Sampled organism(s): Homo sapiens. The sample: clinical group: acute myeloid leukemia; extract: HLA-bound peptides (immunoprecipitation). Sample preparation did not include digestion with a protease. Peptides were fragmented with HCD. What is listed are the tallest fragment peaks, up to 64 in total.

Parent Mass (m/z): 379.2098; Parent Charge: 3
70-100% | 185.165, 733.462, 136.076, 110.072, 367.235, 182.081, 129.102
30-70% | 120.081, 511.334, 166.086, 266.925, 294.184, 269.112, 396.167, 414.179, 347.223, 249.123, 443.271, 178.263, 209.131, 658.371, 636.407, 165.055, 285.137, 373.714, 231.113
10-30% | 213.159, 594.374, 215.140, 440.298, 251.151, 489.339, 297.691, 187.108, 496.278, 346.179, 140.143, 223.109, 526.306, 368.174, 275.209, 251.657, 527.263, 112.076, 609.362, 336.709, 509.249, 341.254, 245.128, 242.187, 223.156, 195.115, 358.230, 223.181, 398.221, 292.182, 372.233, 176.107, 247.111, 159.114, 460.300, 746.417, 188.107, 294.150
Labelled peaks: 136.076 (imm. Y), 110.072 (imm. H), 182.081 (y1), 120.081 (imm. F), 269.112 (y2), 396.167 (internal EFH-H2O), 414.179 (internal EFH), 373.714 (y6^2), 215.140 (a2), 496.278 (y4), 527.263 (b4), 609.362 (y5), 509.249 (b4-H2O), 341.254 (internal IKV), 398.221 (internal FHI), 746.417 (y6)
Best match: LEFHIKVSY, probability 0.99
Monoisotopic mass: 1134.6073 Da
Intensity explained: 30%
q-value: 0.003
Order not fixed by the main ion series: L1-F3, K6-V7